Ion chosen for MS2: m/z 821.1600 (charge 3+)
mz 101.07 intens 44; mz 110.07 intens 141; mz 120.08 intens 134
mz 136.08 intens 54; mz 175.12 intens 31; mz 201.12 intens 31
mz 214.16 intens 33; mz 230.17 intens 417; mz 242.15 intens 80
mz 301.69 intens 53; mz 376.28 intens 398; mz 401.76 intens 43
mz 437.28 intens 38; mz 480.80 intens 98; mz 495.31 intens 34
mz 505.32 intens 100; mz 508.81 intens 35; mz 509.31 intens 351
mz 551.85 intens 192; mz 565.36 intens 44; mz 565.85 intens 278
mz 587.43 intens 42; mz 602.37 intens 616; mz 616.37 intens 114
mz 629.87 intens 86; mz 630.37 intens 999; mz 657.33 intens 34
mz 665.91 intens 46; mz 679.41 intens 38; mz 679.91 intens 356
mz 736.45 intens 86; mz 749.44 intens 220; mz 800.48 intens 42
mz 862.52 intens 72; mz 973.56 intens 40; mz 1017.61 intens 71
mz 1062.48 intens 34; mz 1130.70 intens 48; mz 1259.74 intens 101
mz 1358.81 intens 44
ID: (+229.16)-K(+229.16)SQASGIEVIQLFPEK(+229.16) (99%)
Formula: C104[13C]12H192N23[15N]3O31
Calculated mass: 2460.4560 Da
Intensity explained: 84%
Backbone bonds with an ion: 14 of 15
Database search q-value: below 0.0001
Organism: Mus musculus
Precursor neutral mass: 2460.458 Da
Ions assigned: y1 = 376.28, y2 = 505.32, y3 = 602.37, y3²⁺ = 301.69, y4 = 749.44, y5 = 862.52, b1 = 587.43, b3²⁺ = 401.76, b4²⁺ = 437.28, b5²⁺ = 480.80, b6 = 1017.61, b6²⁺ = 509.31, b7 = 1130.70, b7²⁺ = 565.85, b8 = 1259.74, b8²⁺ = 630.37, b9 = 1358.81, b9²⁺ = 679.91, b10²⁺ = 736.45, b11²⁺ = 800.48, y6-NH3 = 973.56, IQ-CO internal = 214.16, IQ internal = 242.15, imm(Q) = 101.07, imm(F) = 120.08, intact tag = 230.17

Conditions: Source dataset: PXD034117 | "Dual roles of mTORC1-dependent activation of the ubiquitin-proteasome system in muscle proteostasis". The sample originates from Mus musculus. Conditions of this sample: material: skeletal muscle. Protease used: trypsin. Which instrument? Q Exactive HF.